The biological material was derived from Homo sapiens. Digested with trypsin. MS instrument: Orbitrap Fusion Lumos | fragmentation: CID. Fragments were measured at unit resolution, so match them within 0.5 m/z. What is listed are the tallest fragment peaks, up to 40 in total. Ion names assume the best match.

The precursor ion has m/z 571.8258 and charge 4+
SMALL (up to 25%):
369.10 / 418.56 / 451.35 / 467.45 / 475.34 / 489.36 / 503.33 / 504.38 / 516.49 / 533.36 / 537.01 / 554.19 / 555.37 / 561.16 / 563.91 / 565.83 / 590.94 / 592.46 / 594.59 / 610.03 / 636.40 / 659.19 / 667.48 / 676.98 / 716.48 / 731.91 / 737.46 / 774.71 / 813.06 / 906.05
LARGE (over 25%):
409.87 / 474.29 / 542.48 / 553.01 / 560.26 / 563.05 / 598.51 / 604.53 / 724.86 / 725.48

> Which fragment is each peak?
474.29 is y4, 504.38 is y6^2 +TK[TMTpro], 553.01 is y7^2 +P, 610.03 is y8^2 +N, 667.48 is y9^2 +D, 724.86 is y10^2 +D, 774.71 is y11^2 +V, 489.36 is b2 +[TMTpro]-LA, 636.40 is b3 +F, 737.46 is b4 +T, 590.94 is b8^2, 906.05 is b11^2 +PTK[TMTpro], 475.34 is y4 13C

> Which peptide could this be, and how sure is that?
[TMTpro]-LAFTVDDNPTK[TMTpro]PTTR [0.99]

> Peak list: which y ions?
y4, y6, y7, y8, y9, y10 and y11.

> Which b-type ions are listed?
b2, b3, b4, b8 and b11.

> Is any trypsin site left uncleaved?
None.

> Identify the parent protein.
WW domain-containing oxidoreductase (WWOX, Q9NZC7), residues 90 to 104.